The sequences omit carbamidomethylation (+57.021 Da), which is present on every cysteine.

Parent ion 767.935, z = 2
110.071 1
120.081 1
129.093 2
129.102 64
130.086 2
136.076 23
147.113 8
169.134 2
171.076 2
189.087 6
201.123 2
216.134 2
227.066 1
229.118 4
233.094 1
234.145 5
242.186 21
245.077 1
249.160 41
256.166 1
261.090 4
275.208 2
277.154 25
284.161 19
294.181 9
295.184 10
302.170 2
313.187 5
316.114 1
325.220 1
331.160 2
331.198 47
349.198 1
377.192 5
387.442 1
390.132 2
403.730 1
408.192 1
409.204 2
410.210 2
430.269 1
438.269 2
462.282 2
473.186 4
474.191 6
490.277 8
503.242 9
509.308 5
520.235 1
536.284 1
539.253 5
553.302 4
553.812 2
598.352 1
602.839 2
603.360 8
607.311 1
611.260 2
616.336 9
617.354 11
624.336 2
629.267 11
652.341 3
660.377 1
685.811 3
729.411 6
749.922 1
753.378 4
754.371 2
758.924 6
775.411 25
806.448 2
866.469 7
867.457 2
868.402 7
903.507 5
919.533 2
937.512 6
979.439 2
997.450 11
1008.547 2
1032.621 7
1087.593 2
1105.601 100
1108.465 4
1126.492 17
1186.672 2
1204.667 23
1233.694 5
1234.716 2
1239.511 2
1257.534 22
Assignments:
- y1 +K, 147.11
- y2 +S, 234.15
- y3 +P, 331.20
- y5 +GD, 503.24
- y6 +I, 616.34
- y7 +L, 729.41
- y8 +H, 866.47
- y9 +A, 937.51
- y10 +A, 1008.55
- y11 +P, 1105.60
- y11++, 553.30
- y12 +K, 1233.69
- y12++, 617.35
- b2 +ST, 189.09
- b3 +L, 302.17
- b4 +K, 430.27
- b6 +PA, 598.35
- b8 +AH, 806.45
- b8++, 403.73
- b9 +L, 919.53
- b10 +I, 1032.62
- b12 +GD, 1204.67
- b12++, 602.84
- y1-H2O, 129.10
- y1-NH3, 130.09
- y2-H2O, 216.13
- y3-H2O, 313.19
- y11-H2O, 1087.59
- b2-H2O, 171.08
- b3-H2O, 284.16
- b5-H2O, 509.31
- b12-H2O, 1186.67
- p-H2O++, 758.92
- int LK, 242.19
- int PAAH, 377.19
- int PAAHL, 490.28
- int PAAHLI, 603.36
- immonium H, 110.07
Assignment: STLKPAAHLIGDPSK, 99%
Molecular formula: C68H115N19O21
Bond coverage: 12 of 14
Taxon: Homo sapiens

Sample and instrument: The sample comes from Homo sapiens. How were the ions fragmented? By HCD.